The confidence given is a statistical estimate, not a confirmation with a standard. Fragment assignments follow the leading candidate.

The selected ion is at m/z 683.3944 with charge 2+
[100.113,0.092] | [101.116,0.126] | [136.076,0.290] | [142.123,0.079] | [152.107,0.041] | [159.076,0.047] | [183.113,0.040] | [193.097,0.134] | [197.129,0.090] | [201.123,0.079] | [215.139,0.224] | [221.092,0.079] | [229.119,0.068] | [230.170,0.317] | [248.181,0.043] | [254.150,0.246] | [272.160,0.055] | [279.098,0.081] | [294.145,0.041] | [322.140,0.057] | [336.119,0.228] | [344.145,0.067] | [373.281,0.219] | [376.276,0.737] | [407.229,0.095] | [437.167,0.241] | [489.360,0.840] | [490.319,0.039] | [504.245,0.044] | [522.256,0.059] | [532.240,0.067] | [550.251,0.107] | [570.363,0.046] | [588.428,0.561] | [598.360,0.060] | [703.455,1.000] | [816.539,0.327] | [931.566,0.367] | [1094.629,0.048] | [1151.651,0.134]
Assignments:
y1+ +K(tmt)	376.28
y2+ +I	489.36
y3+ +V	588.43
y4+ +D	703.46
y5+ +I	816.54
y6+ +D	931.57
y7+ +Y	1094.63
y8+ +G	1151.65
b2+ +LT	215.14
b3+ +G	272.16
b5+ +YD	550.25
b2-H2O+	197.13
b3-H2O+	254.15
b5-H2O+	532.24
a5+	522.26
int TG	159.08
int GY-CO	193.10
int DI-CO	201.12
int GY	221.09
int DI	229.12
int YD	279.10
int TGY	322.14
int GYD	336.12
int DID	344.15
int TGYD	437.17
immonium Y	136.08
cleaved tag	230.17
First choice: LTGYDIDVIK(tmt) [almost certain, 99%]
Mods: a TMT 6/10/11-plex tag on K10 | Theoretical neutral mass: 1364.7754 Da | Bond coverage: 8 of 9 | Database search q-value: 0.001 | Measured neutral mass: 1364.774 Da

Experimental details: The sample was obtained from Staphylococcus aureus. The sample: tmt mix: ticagrelor doses and temperatures (2D thermal proteome profiling). Proteins were subjected to digestion with trypsin. Mass spectrometer used: Q Exactive.